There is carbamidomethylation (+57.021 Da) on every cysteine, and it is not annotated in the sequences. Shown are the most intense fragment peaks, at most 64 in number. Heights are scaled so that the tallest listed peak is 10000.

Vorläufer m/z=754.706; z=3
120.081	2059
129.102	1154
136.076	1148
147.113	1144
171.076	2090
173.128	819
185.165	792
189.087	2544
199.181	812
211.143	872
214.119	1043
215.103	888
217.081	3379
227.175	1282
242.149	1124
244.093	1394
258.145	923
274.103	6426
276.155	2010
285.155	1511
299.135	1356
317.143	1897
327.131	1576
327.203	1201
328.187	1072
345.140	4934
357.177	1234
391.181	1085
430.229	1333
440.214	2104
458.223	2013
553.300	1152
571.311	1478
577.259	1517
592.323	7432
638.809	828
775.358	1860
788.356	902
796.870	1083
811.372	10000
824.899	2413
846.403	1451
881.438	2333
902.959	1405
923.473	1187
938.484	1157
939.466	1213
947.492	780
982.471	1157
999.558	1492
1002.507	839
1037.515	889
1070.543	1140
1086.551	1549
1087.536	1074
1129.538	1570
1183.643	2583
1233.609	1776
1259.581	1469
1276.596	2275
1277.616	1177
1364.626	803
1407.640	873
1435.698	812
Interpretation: TDGALLVNAMFFK(carb)PHWDEK - high
Formula: C104H152N26O29S; Theoretical neutral mass: 2261.0939 Da; Species: Homo sapiens; Observed mass: 2261.096 Da
Peak identities: 120.081: immonium F, 129.102: y1-H2O, 147.113: y1, 189.087: a2, 199.181: internal LL-CO, 214.119: internal VN, 217.081: b2, 227.175: internal LL, 242.149: internal GAL, 244.093: internal DGA, 258.145: y2-H2O, 274.103: b3, 276.155: y2, 285.155: internal VNA, 317.143: a4, 327.131: b4-H2O, 327.203: internal LVN, 345.140: b4, 357.177: internal DGAL, 391.181: y3, 430.229: a5, 440.214: b5-H2O, 458.223: b5, 553.300: b6-H2O, 571.311: b6, 577.259: y4, 638.809: y9^2, 788.356: y12-NH3^2, 796.870: y12^2, 811.372: y6, 846.403: y13^2, 982.471: y7, 1129.538: y8, 1259.581: y9-NH3, 1276.596: y9, 1407.640: y10

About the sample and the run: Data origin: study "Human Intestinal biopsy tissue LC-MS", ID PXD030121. The sample was obtained from Homo sapiens. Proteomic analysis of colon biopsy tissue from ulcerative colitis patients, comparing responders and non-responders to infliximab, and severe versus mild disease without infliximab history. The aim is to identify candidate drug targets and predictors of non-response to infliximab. The digestion used trypsin. Instrument and fragmentation method: Orbitrap Exploris 480, HCD.